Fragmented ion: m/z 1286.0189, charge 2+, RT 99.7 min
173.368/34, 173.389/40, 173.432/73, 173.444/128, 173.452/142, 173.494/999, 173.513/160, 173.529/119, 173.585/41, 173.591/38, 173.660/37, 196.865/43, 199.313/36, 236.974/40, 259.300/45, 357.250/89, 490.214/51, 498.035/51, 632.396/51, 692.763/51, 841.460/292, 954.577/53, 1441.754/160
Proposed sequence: C(+58.01)ESEEQEDGGGC(+58.01)YNIPNWSPLK - about even, 60%
Precursor neutral mass: 2570.023 Da
Peak labels:
841.460,y7
357.250,y3

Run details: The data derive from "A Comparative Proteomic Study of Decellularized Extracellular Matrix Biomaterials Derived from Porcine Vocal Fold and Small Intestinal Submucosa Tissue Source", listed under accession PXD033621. The sample was sourced from Sus scrofa. Recorded for this sample: material: vocal fold; treatment: native (not decellularized). Digestion protease: trypsin. Tandem mass spectra were obtained on Orbitrap Fusion.